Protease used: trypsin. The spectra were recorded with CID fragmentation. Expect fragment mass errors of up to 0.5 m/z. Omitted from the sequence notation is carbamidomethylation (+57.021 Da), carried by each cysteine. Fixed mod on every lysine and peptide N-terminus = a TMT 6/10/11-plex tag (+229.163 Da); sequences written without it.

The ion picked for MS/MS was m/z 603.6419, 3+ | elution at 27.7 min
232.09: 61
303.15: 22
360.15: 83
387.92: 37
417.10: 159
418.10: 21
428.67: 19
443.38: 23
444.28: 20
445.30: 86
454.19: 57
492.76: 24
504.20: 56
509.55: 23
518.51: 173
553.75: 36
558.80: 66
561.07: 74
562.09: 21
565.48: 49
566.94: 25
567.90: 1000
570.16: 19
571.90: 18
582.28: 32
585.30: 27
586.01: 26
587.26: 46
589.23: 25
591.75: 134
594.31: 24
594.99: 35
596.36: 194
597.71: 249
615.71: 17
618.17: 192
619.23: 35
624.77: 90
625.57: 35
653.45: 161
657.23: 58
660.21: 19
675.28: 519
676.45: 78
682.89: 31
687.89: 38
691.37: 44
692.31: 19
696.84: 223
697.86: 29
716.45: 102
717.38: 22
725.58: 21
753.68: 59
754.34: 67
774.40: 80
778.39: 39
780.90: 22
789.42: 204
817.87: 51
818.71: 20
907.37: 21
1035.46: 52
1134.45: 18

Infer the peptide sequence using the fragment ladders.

A precursor at m/z 603.6419 with charge 3+ means a neutral mass of 1807.904 Da.

y series, reading in from the C-terminus, initial value water plus a proton (19.018):
y2 232.09: +213.07 = a gap that fits G + R, or N + V (order open)
y3 303.15: +71.06 = A
y4 360.15: +57.00 = G
y5 417.10: +56.95 = G
y6 504.20: +87.10 = S
y 618.17: +113.97 = a gap consistent with N, or G + G
y 675.28: +57.11 = G
y 774.40: +99.12 = V
Spacing between the final y ion and MH+: 1034.51 = an unassigned stretch

For the b series, read from the N-terminus and start from a proton (1.007):
b 691.37: +690.36 = an unassigned stretch
b 778.39: +87.02 = S
b 907.37: +128.98 = E
b 1035.46: +128.09 = Q

That gives [gap 690.36]SEQVG[gap 113.97]SGGA[gap 213.07]; these steps do not settle the rest.

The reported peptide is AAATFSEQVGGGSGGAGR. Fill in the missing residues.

[+229.1629]-AAATF accounts for the 690.36 gap (calc. 690.390).
GG accounts for the 113.97 gap (calc. 114.043).
GR accounts for the 213.07 gap (calc. 213.123).
Whole peptide: calculated 1807.902 Da, measured 1807.904.

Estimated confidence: 99%
Peak identities: [(232.09, "y2"), (303.15, "y3"), (360.15, "y4"), (417.10, "y5"), (418.10, "y5 M+1"), (504.20, "y6"), (518.51, "b8²⁺"), (558.80, "b9-H2O²⁺"), (567.90, "b9²⁺"), (587.26, "b10-H2O²⁺"), (596.36, "b10²⁺"), (597.71, "precursor-H2O³⁺"), (618.17, "y8"), (619.23, "y8 M+1"), (653.45, "b12²⁺"), (657.23, "y9-H2O"), (675.28, "y9"), (676.45, "y9 M+1"), (691.37, "b5"), (692.31, "b5 M+1"), (696.84, "b13²⁺"), (716.45, "b14-H2O²⁺"), (774.40, "y10"), (778.39, "b6"), (789.42, "b16²⁺"), (817.87, "b17²⁺"), (907.37, "b7"), (1035.46, "b8")]